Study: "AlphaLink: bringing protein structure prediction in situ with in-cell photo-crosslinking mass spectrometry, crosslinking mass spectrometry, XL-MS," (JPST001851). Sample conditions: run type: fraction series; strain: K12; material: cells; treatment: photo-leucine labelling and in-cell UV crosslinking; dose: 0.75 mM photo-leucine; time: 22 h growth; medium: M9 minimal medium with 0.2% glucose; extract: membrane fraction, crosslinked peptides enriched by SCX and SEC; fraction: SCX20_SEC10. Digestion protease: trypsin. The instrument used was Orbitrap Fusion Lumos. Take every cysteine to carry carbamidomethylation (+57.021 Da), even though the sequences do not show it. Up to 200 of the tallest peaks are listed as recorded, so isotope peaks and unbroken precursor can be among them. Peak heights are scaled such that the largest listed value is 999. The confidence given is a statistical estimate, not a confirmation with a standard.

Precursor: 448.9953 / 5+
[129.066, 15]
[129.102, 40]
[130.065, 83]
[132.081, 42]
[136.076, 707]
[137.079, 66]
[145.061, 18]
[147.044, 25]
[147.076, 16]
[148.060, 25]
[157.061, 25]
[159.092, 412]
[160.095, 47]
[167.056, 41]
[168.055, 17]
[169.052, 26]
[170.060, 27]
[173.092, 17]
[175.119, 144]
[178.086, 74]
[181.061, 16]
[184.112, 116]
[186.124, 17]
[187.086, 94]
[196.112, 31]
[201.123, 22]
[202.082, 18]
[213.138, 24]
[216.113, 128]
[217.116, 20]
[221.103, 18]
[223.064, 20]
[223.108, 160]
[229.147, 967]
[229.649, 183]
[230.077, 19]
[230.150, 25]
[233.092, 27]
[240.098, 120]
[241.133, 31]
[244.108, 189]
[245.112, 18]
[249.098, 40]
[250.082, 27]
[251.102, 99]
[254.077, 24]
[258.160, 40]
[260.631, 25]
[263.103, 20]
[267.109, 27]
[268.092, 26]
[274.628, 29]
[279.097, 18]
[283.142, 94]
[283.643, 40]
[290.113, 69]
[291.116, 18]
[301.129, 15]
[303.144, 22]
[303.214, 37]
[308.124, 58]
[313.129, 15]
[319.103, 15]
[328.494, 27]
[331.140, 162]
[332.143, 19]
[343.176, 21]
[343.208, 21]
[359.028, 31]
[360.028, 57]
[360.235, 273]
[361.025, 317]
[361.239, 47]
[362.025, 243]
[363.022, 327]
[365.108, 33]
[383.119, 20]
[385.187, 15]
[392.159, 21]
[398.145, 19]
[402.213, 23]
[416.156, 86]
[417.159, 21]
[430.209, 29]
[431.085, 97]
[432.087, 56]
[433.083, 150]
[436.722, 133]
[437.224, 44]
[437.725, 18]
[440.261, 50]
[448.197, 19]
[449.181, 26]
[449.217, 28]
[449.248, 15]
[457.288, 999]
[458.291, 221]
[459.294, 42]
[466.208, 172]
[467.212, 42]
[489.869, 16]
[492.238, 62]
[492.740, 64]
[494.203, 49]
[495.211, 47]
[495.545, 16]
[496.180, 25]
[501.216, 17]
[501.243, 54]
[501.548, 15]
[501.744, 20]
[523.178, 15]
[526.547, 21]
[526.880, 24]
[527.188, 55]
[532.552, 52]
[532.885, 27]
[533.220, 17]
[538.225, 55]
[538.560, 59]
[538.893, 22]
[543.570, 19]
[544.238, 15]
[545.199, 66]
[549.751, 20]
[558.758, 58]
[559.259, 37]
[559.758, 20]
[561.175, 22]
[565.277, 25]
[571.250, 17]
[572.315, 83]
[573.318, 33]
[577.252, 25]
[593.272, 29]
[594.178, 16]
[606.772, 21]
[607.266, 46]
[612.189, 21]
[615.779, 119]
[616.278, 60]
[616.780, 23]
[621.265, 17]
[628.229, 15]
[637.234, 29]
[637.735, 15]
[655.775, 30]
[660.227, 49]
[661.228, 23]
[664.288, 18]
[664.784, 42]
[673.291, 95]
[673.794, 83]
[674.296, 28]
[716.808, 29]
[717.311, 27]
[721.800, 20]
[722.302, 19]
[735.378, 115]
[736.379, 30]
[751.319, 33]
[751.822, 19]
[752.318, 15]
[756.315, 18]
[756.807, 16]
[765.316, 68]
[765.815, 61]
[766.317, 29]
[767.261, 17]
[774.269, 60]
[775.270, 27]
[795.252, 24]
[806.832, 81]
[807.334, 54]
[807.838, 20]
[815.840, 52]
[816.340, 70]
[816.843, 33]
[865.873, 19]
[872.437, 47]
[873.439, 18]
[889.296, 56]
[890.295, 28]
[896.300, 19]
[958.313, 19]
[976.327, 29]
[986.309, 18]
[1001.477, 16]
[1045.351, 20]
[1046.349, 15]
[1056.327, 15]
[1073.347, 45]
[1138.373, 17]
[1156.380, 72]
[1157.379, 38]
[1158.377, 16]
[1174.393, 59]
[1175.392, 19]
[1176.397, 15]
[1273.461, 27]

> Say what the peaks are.
175.119: y1
303.214: y2
360.235: y3
457.288: y4
229.147: y4++
572.315: y5
735.378: y6
872.437: y7
436.722: y7++
1001.477: y8
501.243: y8++
558.758: y9++
615.779: y10++
673.291: y11++
716.808: y12++
664.288: y17+++
251.102: b2
308.124: b3
494.203: b4
593.272: b5
343.208: y3-NH3
440.261: y4-NH3
492.238: y8-H2O++
549.751: y9-H2O++
606.772: y10-H2O++
607.266: y10-NH3++
664.784: y11-NH3++
751.319: y13-H2O++
815.840: y14-H2O++
865.873: y15-NH3++
233.092: b2-H2O
290.113: b3-H2O
223.108: a2
466.208: a4
565.277: a5
145.061: internal-SG
186.124: internal-GK
202.082: internal-DN-CO
216.113: internal-GW-CO
230.077: internal-DN
244.108: internal-GW
249.098: internal-EH-H2O
267.109: internal-EH
279.097: internal-YD
301.129: internal-HY
313.129: internal-SGW-H2O
331.140: internal-SGW
343.176: internal-GWV
416.156: internal-HYD
430.209: internal-SGWV
496.180: internal-NDEH
545.199: internal-DEHY
136.076: imm(Y)
159.092: imm(W)
137.079: imm(Y) iso1
160.095: imm(W) iso1
217.116: internal-GW-CO iso1
229.649: y4++ iso1
230.150: y4++ iso2
245.112: internal-GW iso1
291.116: b3-H2O iso1
332.143: internal-SGW iso1
361.239: y3 iso1
417.159: internal-HYD iso1
437.224: y7++ iso1
437.725: y7++ iso2
458.291: y4 iso1
459.294: y4 iso2
467.212: a4 iso1
492.740: y8-H2O++ iso1
501.744: y8++ iso1
559.259: y9++ iso1
559.758: y9++ iso2
573.318: y5 iso1
616.278: y10++ iso1
616.780: y10++ iso2
673.794: y11++ iso1
674.296: y11++ iso2
717.311: y12++ iso1
736.379: y6 iso1
751.822: y13-H2O++ iso1
752.318: y13-H2O++ iso2
816.340: y14-H2O++ iso1
816.843: y14-H2O++ iso2
873.439: y7 iso1

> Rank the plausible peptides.
- YSGWVESSDNDEHYDPGKR | near certain

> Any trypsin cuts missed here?
1 found, after K18.

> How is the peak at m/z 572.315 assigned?
Identity of m/z 572.315: y5 - the last 5 residues (DPGKR), charge 1+.